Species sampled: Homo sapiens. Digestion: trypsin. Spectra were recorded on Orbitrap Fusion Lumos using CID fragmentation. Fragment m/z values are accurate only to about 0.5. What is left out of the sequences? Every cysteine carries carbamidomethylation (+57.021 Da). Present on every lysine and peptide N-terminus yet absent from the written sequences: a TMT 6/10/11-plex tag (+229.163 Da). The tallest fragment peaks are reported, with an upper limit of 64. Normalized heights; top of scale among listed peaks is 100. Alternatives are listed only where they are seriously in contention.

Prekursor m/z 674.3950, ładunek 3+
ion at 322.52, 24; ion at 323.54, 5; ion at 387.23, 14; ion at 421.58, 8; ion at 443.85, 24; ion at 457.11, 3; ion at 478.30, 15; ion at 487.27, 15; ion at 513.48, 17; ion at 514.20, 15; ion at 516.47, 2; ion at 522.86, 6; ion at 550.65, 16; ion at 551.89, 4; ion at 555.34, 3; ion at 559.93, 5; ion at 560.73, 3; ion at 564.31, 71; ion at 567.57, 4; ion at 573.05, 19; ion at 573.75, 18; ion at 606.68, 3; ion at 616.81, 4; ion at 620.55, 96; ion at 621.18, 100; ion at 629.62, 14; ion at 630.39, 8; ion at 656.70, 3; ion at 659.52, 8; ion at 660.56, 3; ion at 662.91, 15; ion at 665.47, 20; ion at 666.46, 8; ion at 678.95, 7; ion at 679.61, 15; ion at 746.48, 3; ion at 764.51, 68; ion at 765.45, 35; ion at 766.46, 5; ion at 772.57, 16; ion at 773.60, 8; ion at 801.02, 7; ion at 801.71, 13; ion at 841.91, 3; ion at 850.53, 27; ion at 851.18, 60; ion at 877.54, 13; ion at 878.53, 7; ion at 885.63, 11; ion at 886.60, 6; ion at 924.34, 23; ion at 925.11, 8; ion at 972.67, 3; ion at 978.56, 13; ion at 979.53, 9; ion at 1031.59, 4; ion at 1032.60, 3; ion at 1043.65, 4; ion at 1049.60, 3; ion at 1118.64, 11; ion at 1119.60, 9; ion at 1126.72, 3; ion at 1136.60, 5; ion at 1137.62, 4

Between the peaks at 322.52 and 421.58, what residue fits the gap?
gap=99.06; residue=valine (V); residue mass=99.07

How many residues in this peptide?
The peptide is 16 residues long.

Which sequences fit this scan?
TISQLLSATLVDEVFR
Match confidence: 99%

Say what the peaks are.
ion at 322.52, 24 y2; ion at 323.54, 5 n/a; ion at 387.23, 14 n/a; ion at 421.58, 8 y3; ion at 443.85, 24 n/a; ion at 457.11, 3 n/a; ion at 478.30, 15 n/a; ion at 487.27, 15 n/a; ion at 513.48, 17 b3-H2O or b8-H2O++; ion at 514.20, 15 n/a; ion at 516.47, 2 n/a; ion at 522.86, 6 n/a; ion at 550.65, 16 n/a; ion at 551.89, 4 n/a; ion at 555.34, 3 n/a; ion at 559.93, 5 n/a; ion at 560.73, 3 n/a; ion at 564.31, 71 b9-H2O++; ion at 567.57, 4 n/a; ion at 573.05, 19 b9++; ion at 573.75, 18 n/a; ion at 606.68, 3 n/a; ion at 616.81, 4 n/a; ion at 620.55, 96 b10-H2O++; ion at 621.18, 100 n/a; ion at 629.62, 14 b10++; ion at 630.39, 8 n/a; ion at 656.70, 3 n/a; ion at 659.52, 8 b4; ion at 660.56, 3 b4 iso1; ion at 662.91, 15 n/a; ion at 665.47, 20 y5; ion at 666.46, 8 y5 iso1; ion at 678.95, 7 n/a; ion at 679.61, 15 n/a; ion at 746.48, 3 n/a; ion at 764.51, 68 y6; ion at 765.45, 35 y6 iso1; ion at 766.46, 5 n/a; ion at 772.57, 16 b5; ion at 773.60, 8 b5 iso1; ion at 801.02, 7 b13++; ion at 801.71, 13 n/a; ion at 841.91, 3 n/a; ion at 850.53, 27 b14++; ion at 851.18, 60 n/a; ion at 877.54, 13 y7; ion at 878.53, 7 y7 iso1; ion at 885.63, 11 b6; ion at 886.60, 6 b6 iso1; ion at 924.34, 23 b15++; ion at 925.11, 8 n/a; ion at 972.67, 3 b7; ion at 978.56, 13 y8; ion at 979.53, 9 y8 iso1; ion at 1031.59, 4 n/a; ion at 1032.60, 3 n/a; ion at 1043.65, 4 b8; ion at 1049.60, 3 y9; ion at 1118.64, 11 n/a; ion at 1119.60, 9 n/a; ion at 1126.72, 3 n/a; ion at 1136.60, 5 y10; ion at 1137.62, 4 y10 iso1